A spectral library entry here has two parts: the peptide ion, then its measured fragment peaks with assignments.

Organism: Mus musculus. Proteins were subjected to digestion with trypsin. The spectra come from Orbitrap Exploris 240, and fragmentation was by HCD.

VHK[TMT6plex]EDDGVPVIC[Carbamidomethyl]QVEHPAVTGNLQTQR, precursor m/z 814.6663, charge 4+
110.070  55.1 [H immonium]
141.100  9.3
166.059  12.4
169.131  31.7 [int VP-CO]
175.116  12.6 [y1]
177.360  6.1
197.125  19.0 [int VP]
214.684  6.0
220.105  10.0
228.104  29.5
230.166  36.4 [cleaved tag]
237.131  27.8 [b2]
248.177  6.7
274.118  9.9 [int IC[Carbamidomethyl]]
289.092  14.6 [int C[Carbamidomethyl]Q]
297.696  15.2 [b3 2+]
310.208  8.1 [int PVI]
313.313  7.7
370.194  14.9
383.655  6.8
388.159  8.0 [int C[Carbamidomethyl]QV]
402.173  7.6 [int IC[Carbamidomethyl]Q]
406.565  6.2
427.708  8.2
456.218  15.1
477.239  8.6 [b6 2+]
491.754  20.5
496.746  10.7 [b7-H2O 2+]
501.241  6.7 [int VIC[Carbamidomethyl]Q]
505.751  53.3 [b7 2+]
532.280  17.2 [y4]
541.288  31.9
555.284  26.0 [b8 2+]
598.291  10.8 [int PVIC[Carbamidomethyl]Q]
603.809  9.0 [b9 2+]
653.345  7.8 [b10 2+]
697.359  12.0 [int PVIC[Carbamidomethyl]QV]
717.350  12.1 [y13-NH3 2+]
758.889  9.4
774.367  11.6
779.608  10.8
816.417  11.4 [y7]
826.400  8.2
845.443  8.2
873.440  8.6
917.462  33.0 [y8]
919.079  7.3
953.472  9.7 [b6]
963.461  8.5
976.479  9.2
1010.496  12.6 [b7]
1016.532  13.5 [y9]
1074.540  10.7
1081.567  15.5 [a8]
1087.565  14.7 [y10]
1101.067  7.9
1109.562  13.1 [b8]
1167.588  7.0 [y11-NH3]
1184.618  100.0 [y11]
1249.990  7.0
1321.675  19.2 [y12]
1322.681  20.4 [y12 isotope]
1450.721  16.2 [y13]
2035.595  7.8
Posterior probability: 99%

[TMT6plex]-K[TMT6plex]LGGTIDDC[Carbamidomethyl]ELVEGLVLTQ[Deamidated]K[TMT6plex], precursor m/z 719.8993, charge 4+
120.079  1.9
133.041  2.2 [C(cam) immonium]
185.162  5.1 [int LV-CO]
187.069  1.7 [int EG]
197.125  1.5
199.068  1.8
213.156  3.7 [int LV]
228.099  2.3
228.108  2.6
229.115  3.5 [int ID]
230.166  10.4 [cleaved tag]
248.177  1.5
270.177  1.5 [int GLV]
286.135  3.0 [int VEG]
376.270  14.0 [y1]
426.254  1.7
458.298  5.0 [b5 2+]
487.299  1.8 [y2-H2O]
501.308  2.7
505.310  17.9 [y2]
514.337  1.4
514.839  6.7 [b6 2+]
571.854  1.7
572.318  2.1
572.351  14.4 [b7 2+]
580.861  1.8
587.416  2.2 [b1]
606.356  34.3 [y3]
616.339  1.5
629.366  1.7
629.864  30.4 [b8 2+]
638.880  1.5
640.049  1.6
663.396  2.4
664.374  14.0
695.880  7.0
709.877  27.0 [b9 2+]
728.895  8.8
760.399  16.3
765.393  2.0 [b10-H2O 2+]
765.893  2.9 [b10-NH3 2+]
773.897  3.3
774.336  2.5
774.354  1.9
774.397  100.0 [b10 2+]
774.960  2.9
800.493  2.0 [y5-H2O]
808.437  2.1
816.943  5.8
818.504  10.5 [y5]
821.933  5.1 [b11-H2O 2+]
830.939  45.0 [b11 2+]
880.471  7.9 [b12 2+]
932.604  1.5
944.996  2.5 [b13 2+]
945.494  3.8 [b13 2+ isotope]
973.500  7.7 [b14 2+]
988.612  5.7 [y7]
1117.651  4.2 [y8]
1143.698  2.5 [b7]
1258.729  1.9 [b8]
1537.566  1.6
1547.784  2.5 [b10]
1763.947  1.4
Posterior probability: 99%

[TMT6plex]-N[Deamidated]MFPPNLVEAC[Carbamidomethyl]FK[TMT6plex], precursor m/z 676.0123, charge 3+
110.070  8.1
117.523  2.3
120.079  9.1 [F immonium]
133.041  4.4 [C(cam) immonium]
134.270  2.5
159.089  2.9
161.932  2.2
173.147  2.3
175.117  5.0
176.781  2.3
185.162  3.0
201.120  5.1
204.078  2.6
228.106  10.5
230.166  24.1 [cleaved tag]
230.262  2.2
309.151  17.8 [int PPN]
312.153  2.7
324.971  2.3
325.182  2.5 [int PNL]
344.206  2.2
345.193  5.9 [b1]
357.223  2.6
360.677  15.4
362.737  2.1
376.270  26.8 [y1]
394.240  4.3
396.624  2.5
409.203  2.6
422.233  3.8 [int PPNL]
433.292  3.5
448.235  4.4 [a2]
476.230  15.6 [b2]
521.301  3.4 [int PPNLV]
522.765  5.9
523.336  26.1 [y2]
595.302  14.8 [a3]
622.310  10.2
623.296  100.0 [b3]
683.364  22.5 [y3]
720.347  7.0 [b4]
754.399  18.2 [y4]
781.382  2.5
853.516  2.4
865.431  4.6 [y5-H2O]
883.441  26.3 [y5]
903.446  6.5 [a6]
931.438  43.4 [b6]
982.509  3.0 [y6]
1002.204  2.8
1044.524  6.9 [b7]
1193.590  3.3
1283.614  2.7
Posterior probability: 98%

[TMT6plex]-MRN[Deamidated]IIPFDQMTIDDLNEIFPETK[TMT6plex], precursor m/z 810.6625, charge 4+
120.079  28.1 [F immonium]
124.606  14.3
162.421  12.5
164.913  14.8
166.454  12.5
191.350  16.6
208.442  16.2
227.099  18.6 [int PE]
228.102  67.8
230.167  22.8 [cleaved tag]
243.185  14.6
244.089  17.7 [int DQ]
305.017  13.2
325.183  14.2
352.207  16.7 [y4 2+]
361.643  16.4
376.270  24.1 [y1]
410.553  13.1
427.466  15.8
449.403  17.6
477.315  29.0 [y2]
488.289  14.5
558.140  15.7
581.449  15.6
606.356  28.2 [y3]
609.320  37.2 [b8 2+]
632.330  32.9 [b3]
673.345  26.8 [b9 2+]
699.692  12.5
703.406  100.0 [y4]
739.370  37.1
780.386  18.7 [b11-H2O 2+]
789.392  24.1 [b11 2+]
850.471  38.8 [y5]
858.494  32.9 [b5]
903.446  22.0 [b13 2+]
960.958  34.2 [b14 2+]
961.460  46.3 [b14 2+ isotope]
1025.484  16.7
1776.630  15.3
3227.745  16.9
Posterior probability: 98%

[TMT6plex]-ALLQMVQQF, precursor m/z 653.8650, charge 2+
117.101  2.9
120.079  17.3 [F immonium]
146.090  7.0
166.084  19.8 [y1]
167.079  1.2
186.088  1.2
195.073  2.2
203.118  5.7
211.104  1.5
211.116  3.1
212.100  5.2
223.068  1.9
228.104  4.4
228.131  7.8 [int VQ]
230.125  1.7
230.166  8.6 [cleaved tag]
231.109  16.5
232.093  1.3
239.110  9.5
240.094  19.2
242.146  2.2 [int LQ]
245.156  1.0
257.120  8.4 [int QQ]
259.104  1.0
264.187  2.9
273.208  6.0 [a1]
276.130  33.7 [y2-H2O]
277.114  28.2 [y2-NH3]
294.140  5.2 [y2]
301.202  19.3 [b1]
328.217  5.4
342.141  3.7
355.228  2.2 [int LLQ]
359.168  1.1 [int QMV]
370.134  3.1
376.270  1.1
386.291  8.8 [a2]
387.160  5.9
388.144  5.4
404.186  10.9 [y3-H2O]
405.170  3.1 [y3-NH3]
413.301  1.0
414.285  55.5 [b2]
499.374  7.1 [a3]
527.367  84.7 [b3]
528.401  1.5
544.394  17.7
627.429  22.8
741.442  4.6
742.470  3.8
758.467  16.9 [a5]
769.437  4.0 [b5-NH3]
785.466  1.4
786.461  100.0 [b5]
857.533  7.0 [a6]
885.528  20.2 [b6]
902.555  3.8
985.587  1.1 [a7]
1013.588  4.3 [b7]
Posterior probability: 99%